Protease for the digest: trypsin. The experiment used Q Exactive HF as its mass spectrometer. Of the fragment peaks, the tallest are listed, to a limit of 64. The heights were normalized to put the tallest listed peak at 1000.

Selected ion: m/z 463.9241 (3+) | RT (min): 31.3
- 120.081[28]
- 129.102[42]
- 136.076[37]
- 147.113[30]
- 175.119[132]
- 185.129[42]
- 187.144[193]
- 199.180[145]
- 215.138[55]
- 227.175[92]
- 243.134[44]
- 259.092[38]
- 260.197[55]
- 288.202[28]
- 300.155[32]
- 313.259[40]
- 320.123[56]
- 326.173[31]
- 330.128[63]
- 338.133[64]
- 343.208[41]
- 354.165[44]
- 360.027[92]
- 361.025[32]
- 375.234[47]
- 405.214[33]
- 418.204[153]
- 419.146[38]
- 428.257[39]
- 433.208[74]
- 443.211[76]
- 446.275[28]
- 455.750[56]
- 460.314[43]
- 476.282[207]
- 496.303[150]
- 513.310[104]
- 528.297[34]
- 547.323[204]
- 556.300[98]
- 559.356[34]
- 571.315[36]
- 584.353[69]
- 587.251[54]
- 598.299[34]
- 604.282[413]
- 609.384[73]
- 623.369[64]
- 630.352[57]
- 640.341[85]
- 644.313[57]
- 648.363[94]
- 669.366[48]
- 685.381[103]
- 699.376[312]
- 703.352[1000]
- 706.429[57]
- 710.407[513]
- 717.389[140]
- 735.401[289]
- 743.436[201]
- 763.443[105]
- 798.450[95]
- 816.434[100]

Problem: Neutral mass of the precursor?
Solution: Evaluating 3 × (m/z − 1.00728) gives 1388.750 Da.

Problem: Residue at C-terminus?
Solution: R (arginine).

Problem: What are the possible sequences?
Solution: {"LAEELVSTATTVR": "99%"}

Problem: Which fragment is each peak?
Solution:
- y1, 175.119
- b2, 185.129
- internal AEE, 330.128
- y3, 375.234
- b4, 443.211
- y4, 476.282
- y5, 547.323
- b5, 556.300
- y6-H2O, 630.352
- y6, 648.363
- y7-H2O, 717.389
- y7, 735.401

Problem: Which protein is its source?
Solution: Uncharacterized protein (CHLRE_01g001100v5, A0A2K3E4N7), residues 504 to 516.

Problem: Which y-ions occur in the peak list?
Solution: y1, y3, y4, y5, y6 and y7.